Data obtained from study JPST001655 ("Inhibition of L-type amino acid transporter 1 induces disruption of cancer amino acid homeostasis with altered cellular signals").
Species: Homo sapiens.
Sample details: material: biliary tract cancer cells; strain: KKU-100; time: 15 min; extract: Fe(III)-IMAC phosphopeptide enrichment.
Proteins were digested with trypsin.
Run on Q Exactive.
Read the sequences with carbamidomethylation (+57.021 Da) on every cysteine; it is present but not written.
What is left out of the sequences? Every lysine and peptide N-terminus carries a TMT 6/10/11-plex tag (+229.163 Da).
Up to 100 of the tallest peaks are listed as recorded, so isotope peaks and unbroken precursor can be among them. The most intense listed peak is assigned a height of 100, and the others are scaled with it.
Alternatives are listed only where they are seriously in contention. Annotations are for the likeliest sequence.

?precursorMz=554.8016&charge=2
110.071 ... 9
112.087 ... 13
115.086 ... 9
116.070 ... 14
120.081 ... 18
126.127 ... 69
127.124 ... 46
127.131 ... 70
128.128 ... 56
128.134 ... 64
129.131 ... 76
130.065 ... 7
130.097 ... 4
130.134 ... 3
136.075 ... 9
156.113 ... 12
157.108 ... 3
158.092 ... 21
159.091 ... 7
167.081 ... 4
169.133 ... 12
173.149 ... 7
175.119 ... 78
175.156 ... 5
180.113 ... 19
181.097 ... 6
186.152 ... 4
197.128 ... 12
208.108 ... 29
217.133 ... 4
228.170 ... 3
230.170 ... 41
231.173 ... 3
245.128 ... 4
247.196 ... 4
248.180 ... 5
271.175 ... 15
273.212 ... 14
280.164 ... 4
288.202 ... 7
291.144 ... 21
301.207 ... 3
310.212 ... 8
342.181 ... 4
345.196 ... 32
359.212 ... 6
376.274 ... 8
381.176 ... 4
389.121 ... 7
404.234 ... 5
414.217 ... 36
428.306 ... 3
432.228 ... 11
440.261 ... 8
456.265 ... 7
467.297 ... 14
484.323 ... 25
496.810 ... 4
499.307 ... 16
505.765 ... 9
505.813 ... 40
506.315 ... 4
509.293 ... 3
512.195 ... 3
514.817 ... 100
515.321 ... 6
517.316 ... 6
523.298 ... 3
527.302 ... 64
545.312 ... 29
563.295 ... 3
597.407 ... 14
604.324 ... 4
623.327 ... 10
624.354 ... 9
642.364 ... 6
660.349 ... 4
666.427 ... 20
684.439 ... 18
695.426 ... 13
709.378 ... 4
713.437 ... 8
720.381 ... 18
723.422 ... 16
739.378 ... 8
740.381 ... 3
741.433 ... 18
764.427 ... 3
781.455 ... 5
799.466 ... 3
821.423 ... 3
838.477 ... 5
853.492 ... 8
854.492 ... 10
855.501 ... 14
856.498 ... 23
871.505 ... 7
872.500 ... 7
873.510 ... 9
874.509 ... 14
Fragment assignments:
175.119 → y1
288.202 → y2
484.323 → y4
597.407 → y5
345.196 → b1
512.195 → b2
157.108 → y1-H2O
158.092 → y1-NH3
271.175 → y2-NH3
467.297 → y4-NH3
666.427 → y6-H3PO4
414.217 → b2-H3PO4
527.302 → b3-H3PO4
624.354 → b4-H3PO4
723.422 → b5-H3PO4
505.813 → prec-H3PO4^2+
310.212 → internal-LPV
112.087 → immonium R-NH3
230.170 → whole tag
126.127 → tag reporter
127.124 → tag reporter
127.131 → tag reporter
128.128 → tag reporter
128.134 → tag reporter
129.131 → tag reporter
130.134 → tag reporter
231.173 → whole tag isotope
506.315 → prec-H3PO4^2+ isotope
Matches:
1) DS(ph)LPVLR [very high]
Mods: phosphorylation on S2
Calculated monoisotopic mass: 1107.5892 Da
Precursor error: -0.5 ppm
Bond coverage: 5 of 6
Protein match: Isoform 5 of Mitochondrial fission factor (MFF, Q9GZY8-5)
Position in protein: 145-151
Cleavage: one end was not made by the enzyme